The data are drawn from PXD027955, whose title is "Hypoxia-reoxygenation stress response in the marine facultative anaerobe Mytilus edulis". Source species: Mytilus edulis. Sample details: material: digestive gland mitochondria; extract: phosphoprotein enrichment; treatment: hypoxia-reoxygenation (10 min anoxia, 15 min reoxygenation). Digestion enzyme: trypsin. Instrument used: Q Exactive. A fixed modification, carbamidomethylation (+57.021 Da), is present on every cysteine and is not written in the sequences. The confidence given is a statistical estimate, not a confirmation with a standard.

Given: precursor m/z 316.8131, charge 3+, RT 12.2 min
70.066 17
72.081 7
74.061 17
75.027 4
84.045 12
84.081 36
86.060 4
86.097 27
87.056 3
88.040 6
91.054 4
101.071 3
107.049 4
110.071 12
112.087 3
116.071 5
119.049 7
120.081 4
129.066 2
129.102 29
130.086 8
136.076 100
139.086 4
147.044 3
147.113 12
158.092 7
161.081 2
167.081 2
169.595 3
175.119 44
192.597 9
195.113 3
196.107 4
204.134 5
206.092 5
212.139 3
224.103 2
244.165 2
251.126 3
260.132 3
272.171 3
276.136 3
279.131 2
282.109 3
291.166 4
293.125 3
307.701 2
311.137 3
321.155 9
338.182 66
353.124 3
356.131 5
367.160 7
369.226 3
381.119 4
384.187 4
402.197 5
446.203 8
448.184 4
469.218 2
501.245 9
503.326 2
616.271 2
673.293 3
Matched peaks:
84.08,imm K-NH3
88.04,imm D
112.09,imm R-NH3
136.08,imm Y
158.09,y1-NH3
161.08,y2-NH3^2
167.08,b3^2
169.60,y2^2
175.12,y1
212.14,b2-CH4SO
251.13,y3^2
276.14,b2
311.14,p-NH3^3
321.16,y2-NH3
338.18,y2
384.19,b4-CH4SO
448.18,b4
501.25,y3
616.27,y4
673.29,y5
Leading candidate: M[Oxidation]KGDYYR
Probability: 99%
Lower-ranked matches: none found
Modifications: oxidation on M1
Chemical formula: C41H61N11O13S
Matched intensity: 53%
Bonds covered: 5 of 6
Precursor neutral mass: 947.417 Da